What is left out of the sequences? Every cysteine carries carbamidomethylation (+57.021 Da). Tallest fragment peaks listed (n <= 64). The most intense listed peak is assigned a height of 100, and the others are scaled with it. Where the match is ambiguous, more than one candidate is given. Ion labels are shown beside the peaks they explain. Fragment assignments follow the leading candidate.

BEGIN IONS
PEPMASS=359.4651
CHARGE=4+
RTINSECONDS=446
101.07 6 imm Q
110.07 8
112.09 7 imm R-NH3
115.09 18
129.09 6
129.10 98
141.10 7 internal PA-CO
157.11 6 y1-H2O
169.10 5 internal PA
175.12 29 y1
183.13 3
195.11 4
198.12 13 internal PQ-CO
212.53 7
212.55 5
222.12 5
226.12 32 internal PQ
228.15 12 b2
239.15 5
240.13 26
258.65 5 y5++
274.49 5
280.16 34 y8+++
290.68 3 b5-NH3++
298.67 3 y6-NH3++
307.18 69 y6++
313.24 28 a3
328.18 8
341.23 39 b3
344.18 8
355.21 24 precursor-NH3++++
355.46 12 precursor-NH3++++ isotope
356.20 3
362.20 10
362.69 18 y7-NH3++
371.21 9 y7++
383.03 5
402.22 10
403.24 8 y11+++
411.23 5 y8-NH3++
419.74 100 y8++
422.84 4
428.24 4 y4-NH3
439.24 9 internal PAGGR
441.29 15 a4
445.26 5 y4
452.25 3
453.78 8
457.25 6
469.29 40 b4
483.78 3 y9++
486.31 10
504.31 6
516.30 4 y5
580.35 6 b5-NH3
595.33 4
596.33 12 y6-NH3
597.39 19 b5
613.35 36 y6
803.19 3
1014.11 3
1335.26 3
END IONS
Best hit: RAIQKPQPAGGRR
Reliability: near certain
PTMs: none | Error: -1.0 ppm | Explained intensity: 69% | Bond coverage: 9 of 12 | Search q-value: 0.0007 | Residues the ladder does not order: R1-A2, G10-R12

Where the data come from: Material from Homo sapiens was analysed. Immunoprecipitation with anti-DDX4 or control IgG; peptides separated on a 15 cm C18 nano-column with a 40 min gradient on Easy-nLC1200 coupled to Q Exactive HF, data-dependent top-10 HCD. Recorded for this sample: treatment: anti-DDX4 immunoprecipitation; extract: immunoprecipitate. Cleaved with trypsin. Fragmentation technique: HCD.